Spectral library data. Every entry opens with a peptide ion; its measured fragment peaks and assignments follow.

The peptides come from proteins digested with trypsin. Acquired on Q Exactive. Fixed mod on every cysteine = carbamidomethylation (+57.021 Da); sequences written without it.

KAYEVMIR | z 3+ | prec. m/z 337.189
<peaks>
101.11(3) (a1)
102.06(19) (imm. E)
104.05(30) (imm. M)
115.09(5)
116.07(11)
120.08(2)
129.07(3)
129.10(29)
130.05(3)
136.08(34) (imm. Y)
155.12(10)
157.11(2) (y1-H2O)
158.09(17) (y1-NH3)
172.12(11)
172.15(4) (a2)
175.12(84) (y1)
182.13(10) (b2-H2O)
183.11(17) (b2-NH3)
183.15(4)
185.13(2)
187.09(2)
195.11(11)
199.18(6)
200.14(6) (b2)
203.12(3)
207.11(11) (internal AY-CO)
210.13(1) (y3 2+)
212.14(6)
213.09(2)
213.12(8)
217.14(39) (internal MI-CO)
219.13(1)
222.12(2)
223.17(5)
229.16(2)
235.11(9) (internal AY)
245.13(8) (internal MI)
247.14(9)
253.17(3)
254.15(2)
260.14(2)
265.12(5) (internal YE-CO)
271.18(21) (y2-NH3)
271.21(1)
273.16(2)
283.18(3)
288.20(68) (y2)
289.13(2)
293.11(8) (internal YE)
298.19(4)
311.17(6)
311.22(13)
328.17(3)
329.18(2)
335.21(4) (a3)
345.19(14) (b3-H2O)
346.18(7) (b3-NH3)
358.18(2)
363.20(17) (b3)
364.15(4) (internal AYE)
371.24(7)
384.21(6)
388.23(8)
402.22(7) (y3-NH3)
419.24(100) (y3)
421.24(2)
429.22(2)
446.28(18)
447.23(2)
455.33(2)
456.22(6)
464.25(6) (a4)
474.24(15) (b4-H2O)
492.25(12) (b4)
518.31(11) (y4)
528.30(4)
541.35(2)
545.31(1)
546.30(1)
559.36(9)
563.32(3) (a5)
573.31(3) (b5-H2O)
591.31(3) (b5)
658.35(2)
</peaks>
Probability: 99%

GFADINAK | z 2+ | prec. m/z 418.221
<peaks>
101.07(5)
103.05(3)
110.07(17)
120.08(100) (imm. F)
129.10(30) (y1-H2O)
130.07(10)
130.09(11) (y1-NH3)
131.12(3)
132.08(2)
136.08(7)
140.08(1)
141.07(2)
147.11(17) (y1)
149.02(25)
158.09(3) (internal NA-CO)
159.09(16)
168.08(2)
175.12(7)
176.08(1)
177.10(76) (a2)
186.09(6) (internal NA)
186.12(4)
187.09(1) (b2-H2O)
187.14(2)
199.18(5)
200.14(1) (y2-H2O)
201.12(6) (y2-NH3)
203.10(4)
204.13(16)
205.10(9) (b2)
218.15(12) (y2)
220.12(5)
221.10(9)
228.13(5) (internal IN)
229.12(1) (internal DI)
231.11(1)
243.11(1)
246.16(1)
248.11(6)
249.10(14)
261.16(2)
266.12(5)
270.14(1)
271.10(1)
299.17(1) (internal INA)
300.15(2) (internal ADI)
302.12(1)
314.18(8) (y3-H2O)
315.17(27) (y3-NH3)
332.19(20) (y3)
343.16(2) (internal DIN)
359.19(1)
372.15(2)
377.16(1)
379.21(1)
381.15(2)
393.25(2)
414.20(3) (internal ADIN)
415.20(1)
428.25(1)
430.17(1)
443.17(2)
445.28(18) (y4)
458.25(1)
485.24(2)
491.20(3)
492.18(8)
522.25(1)
560.30(8) (y5)
600.75(1)
609.31(3)
622.30(3)
631.34(22) (y6)
678.27(2)
763.36(2)
791.35(1)
</peaks>
Probability: 99%